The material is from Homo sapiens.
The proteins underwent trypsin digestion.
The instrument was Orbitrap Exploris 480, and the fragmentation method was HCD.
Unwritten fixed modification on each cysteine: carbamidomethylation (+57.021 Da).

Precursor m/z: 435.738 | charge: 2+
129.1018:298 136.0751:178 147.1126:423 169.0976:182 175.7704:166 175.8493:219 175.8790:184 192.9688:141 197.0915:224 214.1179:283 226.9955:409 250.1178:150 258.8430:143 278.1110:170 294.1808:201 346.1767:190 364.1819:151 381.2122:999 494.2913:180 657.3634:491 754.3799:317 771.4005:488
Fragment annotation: y1-H2O 129.1018, imm(Y) 136.0751, y1 147.1126, b2-NH3 197.0915, b2 214.1179, int NY-CO 250.1178, int NY 278.1110, y2 294.1808, y3-NH3 364.1819, y3 381.2122, y4 494.2913, y5 657.3634, y6-NH3 754.3799, y6 771.4005
ID: VNYISFK, 99%
Modifications: none | Calculated mass: 869.4647 Da | Explained intensity: 74% | Backbone bonds with an ion: 6 of 6 | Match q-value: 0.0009 | Measured neutral mass: 869.461 Da